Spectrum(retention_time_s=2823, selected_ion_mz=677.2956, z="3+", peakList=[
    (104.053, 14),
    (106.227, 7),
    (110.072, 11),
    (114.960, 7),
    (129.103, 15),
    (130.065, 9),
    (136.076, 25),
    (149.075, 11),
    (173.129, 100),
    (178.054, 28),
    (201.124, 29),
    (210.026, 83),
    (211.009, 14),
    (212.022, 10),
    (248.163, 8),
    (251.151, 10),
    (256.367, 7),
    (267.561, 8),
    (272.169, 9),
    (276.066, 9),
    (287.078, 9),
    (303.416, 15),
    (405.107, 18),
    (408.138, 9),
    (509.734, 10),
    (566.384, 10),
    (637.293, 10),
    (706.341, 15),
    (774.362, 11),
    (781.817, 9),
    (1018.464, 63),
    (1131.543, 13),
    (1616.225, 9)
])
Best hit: TVMC[Carbamidomethyl]DEYIPFHEEMTK
Probability correct: 0.90
Alternative assignments: n/a
Elemental formula: C88H132N20O29S3 | Share of listed intensity explained: 54% | Bond coverage: 5 of 15 | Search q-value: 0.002 | Measured neutral mass: 2028.865 Da | Residues whose order the peaks leave open: T1-V2, M3-Y7, P9-H11, E12-M14, T15-K16
Matched peaks: y2 at 248.163; y5 at 637.293; y8 at 1018.464; y8++ at 509.734; y9 at 1131.543; b2 at 201.124; y1-H2O at 129.103; a2 at 173.129; internal C[Carbamidomethyl]D at 276.066; internal C[Carbamidomethyl]DE at 405.107; internal DEY at 408.138; immonium M at 104.053; immonium H at 110.072; immonium Y at 136.076

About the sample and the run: Digestion was done with trypsin. Instrument: Q Exactive (fragmentation by HCD).